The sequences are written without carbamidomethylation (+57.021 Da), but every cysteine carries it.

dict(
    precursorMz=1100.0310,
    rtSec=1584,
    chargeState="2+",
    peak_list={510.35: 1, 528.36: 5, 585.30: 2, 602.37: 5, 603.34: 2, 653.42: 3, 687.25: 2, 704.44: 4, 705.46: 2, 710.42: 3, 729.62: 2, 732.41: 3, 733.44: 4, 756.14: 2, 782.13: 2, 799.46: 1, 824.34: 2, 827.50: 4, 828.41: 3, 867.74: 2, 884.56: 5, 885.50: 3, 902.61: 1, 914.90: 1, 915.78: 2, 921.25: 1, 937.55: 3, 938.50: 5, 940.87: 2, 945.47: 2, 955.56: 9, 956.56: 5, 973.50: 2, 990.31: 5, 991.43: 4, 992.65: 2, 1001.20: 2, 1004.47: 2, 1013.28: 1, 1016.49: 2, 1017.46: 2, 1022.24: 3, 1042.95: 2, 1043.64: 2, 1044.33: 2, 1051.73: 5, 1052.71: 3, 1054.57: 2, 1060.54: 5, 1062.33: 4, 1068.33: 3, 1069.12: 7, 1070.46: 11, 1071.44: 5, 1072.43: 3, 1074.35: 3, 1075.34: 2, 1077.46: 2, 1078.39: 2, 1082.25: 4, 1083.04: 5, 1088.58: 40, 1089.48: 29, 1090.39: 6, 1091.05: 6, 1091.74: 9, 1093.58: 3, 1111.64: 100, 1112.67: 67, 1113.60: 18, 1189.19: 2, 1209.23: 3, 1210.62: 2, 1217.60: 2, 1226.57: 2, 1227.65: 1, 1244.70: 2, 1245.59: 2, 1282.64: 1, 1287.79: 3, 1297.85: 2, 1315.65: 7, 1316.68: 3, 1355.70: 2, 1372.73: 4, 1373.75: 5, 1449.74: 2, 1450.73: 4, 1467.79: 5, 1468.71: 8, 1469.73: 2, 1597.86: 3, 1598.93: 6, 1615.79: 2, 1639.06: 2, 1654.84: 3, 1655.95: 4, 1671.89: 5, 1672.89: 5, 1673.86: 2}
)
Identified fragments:
| m/z | ion |
|---|---|
| 602.37 | y6+ |
| 603.34 | y6+ isotope |
| 704.44 | a8+ |
| 732.41 | b8+ |
| 937.55 | y10-H2O+ |
| 938.50 | y10-NH3+ |
| 955.56 | y10+ |
| 973.50 | b11+ |
| 1054.57 | y11+ |
| 1060.54 | a12+ |
| 1070.46 | b12-H2O+ |
| 1088.58 | b12+ |
| 1089.48 | b12+ isotope |
| 1091.05 | precursor-H2O++ |
| 1093.58 | y12-H2O+ |
| 1111.64 | y12+ |
| 1112.67 | y12+ isotope |
| 1244.70 | b14+ |
| 1315.65 | b15+ |
| 1316.68 | b15+ isotope |
| 1372.73 | b16+ |
| 1450.73 | y16-NH3+ |
| 1467.79 | y16+ |
| 1671.89 | y18+ |
| 1672.89 | y18+ isotope |
Ranked matches:
1) GGP[Oxidation]GSRGFP[Oxidation]GADGVAGPKGPSGER 70%

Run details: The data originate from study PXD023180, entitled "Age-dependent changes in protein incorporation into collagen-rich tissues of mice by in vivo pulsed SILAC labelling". The sample derives from Mus musculus. Recorded for this sample: treatment: pulsed SILAC heavy lysine diet. Cleaved with trypsin. The peptide ions were fragmented by CID. Fragment masses are of low resolution, good to about 0.5 m/z.